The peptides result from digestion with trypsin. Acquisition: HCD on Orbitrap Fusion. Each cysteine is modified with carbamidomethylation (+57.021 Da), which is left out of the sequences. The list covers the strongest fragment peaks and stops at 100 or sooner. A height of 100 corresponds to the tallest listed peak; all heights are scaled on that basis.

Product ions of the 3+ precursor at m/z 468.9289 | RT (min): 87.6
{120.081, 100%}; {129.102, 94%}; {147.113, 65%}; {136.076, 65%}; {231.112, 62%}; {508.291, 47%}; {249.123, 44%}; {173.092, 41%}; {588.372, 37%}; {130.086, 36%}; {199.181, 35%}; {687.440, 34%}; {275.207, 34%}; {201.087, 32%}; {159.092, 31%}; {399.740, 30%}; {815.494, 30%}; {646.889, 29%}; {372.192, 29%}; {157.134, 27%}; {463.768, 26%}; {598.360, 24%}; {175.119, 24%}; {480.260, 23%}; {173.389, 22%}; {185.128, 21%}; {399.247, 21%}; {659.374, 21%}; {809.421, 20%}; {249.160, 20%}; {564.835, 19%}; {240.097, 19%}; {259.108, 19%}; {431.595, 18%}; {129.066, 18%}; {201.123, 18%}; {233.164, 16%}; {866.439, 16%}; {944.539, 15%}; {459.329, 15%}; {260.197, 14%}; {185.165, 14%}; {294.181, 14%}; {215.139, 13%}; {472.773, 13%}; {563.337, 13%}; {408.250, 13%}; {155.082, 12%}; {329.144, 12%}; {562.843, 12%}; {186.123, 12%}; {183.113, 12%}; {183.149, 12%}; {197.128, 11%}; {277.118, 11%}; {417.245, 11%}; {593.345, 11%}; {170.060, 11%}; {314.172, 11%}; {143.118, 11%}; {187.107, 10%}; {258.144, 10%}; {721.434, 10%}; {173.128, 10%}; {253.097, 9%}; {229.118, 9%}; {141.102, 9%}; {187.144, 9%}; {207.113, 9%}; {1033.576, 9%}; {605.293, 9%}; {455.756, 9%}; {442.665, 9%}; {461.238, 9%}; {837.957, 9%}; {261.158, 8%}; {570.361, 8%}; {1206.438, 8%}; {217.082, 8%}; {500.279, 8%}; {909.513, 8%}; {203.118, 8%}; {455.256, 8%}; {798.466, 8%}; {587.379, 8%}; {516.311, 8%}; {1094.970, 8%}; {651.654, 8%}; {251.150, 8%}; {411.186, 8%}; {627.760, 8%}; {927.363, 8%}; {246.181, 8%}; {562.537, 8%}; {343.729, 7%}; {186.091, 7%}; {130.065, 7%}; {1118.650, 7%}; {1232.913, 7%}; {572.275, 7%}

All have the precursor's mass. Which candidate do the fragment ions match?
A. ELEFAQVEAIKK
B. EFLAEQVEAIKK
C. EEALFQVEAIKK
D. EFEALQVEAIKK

B, that is, EFLAEQVEAIKK. Series b and y, matched ions: 7 for A, 13 for B, 7 for C and 9 for D.

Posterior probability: 99%
Annotation: 147.113 (y1+) | 275.207 (y2+) | 459.329 (y4+) | 588.372 (y5+) | 687.440 (y6+) | 815.494 (y7+) | 408.250 (y7++) | 944.539 (y8+) | 472.773 (y8++) | 508.291 (y9++) | 564.835 (y10++) | 277.118 (b2+) | 461.238 (b4+) | 129.102 (y1-H2O+) | 130.086 (y1-NH3+) | 570.361 (y5-H2O+) | 798.466 (y7-NH3+) | 399.247 (y7-H2O++) | 399.740 (y7-NH3++) | 463.768 (y8-H2O++) | 259.108 (b2-H2O+) | 372.192 (b3-H2O+) | 572.275 (b5-H2O+) | 249.123 (a2+) | 314.172 (internal LAE) | 329.144 (internal AEQ) | 120.081 (imm. F)